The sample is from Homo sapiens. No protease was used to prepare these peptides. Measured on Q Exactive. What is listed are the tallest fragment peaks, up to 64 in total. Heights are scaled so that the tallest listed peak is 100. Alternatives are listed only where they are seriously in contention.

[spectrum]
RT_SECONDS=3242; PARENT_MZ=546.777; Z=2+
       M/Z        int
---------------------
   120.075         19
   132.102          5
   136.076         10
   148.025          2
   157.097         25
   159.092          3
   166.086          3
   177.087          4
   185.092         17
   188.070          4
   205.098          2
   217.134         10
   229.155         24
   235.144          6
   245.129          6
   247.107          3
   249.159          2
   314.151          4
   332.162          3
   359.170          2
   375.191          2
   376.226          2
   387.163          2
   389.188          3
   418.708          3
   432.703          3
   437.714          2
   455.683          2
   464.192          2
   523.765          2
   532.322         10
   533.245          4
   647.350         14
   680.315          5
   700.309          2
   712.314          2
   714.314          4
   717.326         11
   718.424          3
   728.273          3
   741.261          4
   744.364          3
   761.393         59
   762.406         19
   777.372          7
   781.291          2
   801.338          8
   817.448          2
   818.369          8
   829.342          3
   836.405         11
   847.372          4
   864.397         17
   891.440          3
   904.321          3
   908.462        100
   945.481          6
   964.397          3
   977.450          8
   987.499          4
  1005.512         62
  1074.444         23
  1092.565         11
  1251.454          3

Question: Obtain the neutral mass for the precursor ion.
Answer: M = (m/z − 1.00728) × 2 = 1091.539 Da.

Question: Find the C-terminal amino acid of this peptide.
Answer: Leucine or isoleucine, L/I.

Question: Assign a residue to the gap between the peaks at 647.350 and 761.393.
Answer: A difference of 114.043 is observed; it matches asparagine (N), residue mass 114.043.

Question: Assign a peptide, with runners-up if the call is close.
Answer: SPFNDRFPL [secure]

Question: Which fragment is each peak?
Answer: 132.102 y1, 157.097 a2, 185.092 b2, 217.134 internal PF-CO, 229.155 y2, 245.129 internal PF, 314.151 b3-H2O, 332.162 b3, 359.170 b6 2+, 376.226 y3, 432.703 b7 2+, 532.322 y4, 533.245 internal FNDR, 647.350 y5, 700.309 b6-NH3, 717.326 b6, 744.364 y6-NH3, 761.393 y6, 777.372 internal PFNDRF, 836.405 a7, 847.372 b7-NH3, 864.397 b7, 891.440 y7-NH3, 908.462 y7, 987.499 y8-H2O, 1005.512 y8

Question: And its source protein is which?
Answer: Pre-mRNA cleavage complex 2 protein Pcf11 (PCF11, O94913), residues 705 to 713.

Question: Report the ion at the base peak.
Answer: m/z 908.462: y7, the last 7 residues (FNDRFPL), charge 1+.

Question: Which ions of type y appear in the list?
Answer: y1, y2, y3, y4, y5, y6, y7 and y8.

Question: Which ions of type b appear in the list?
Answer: b2, b3, b6 and b7.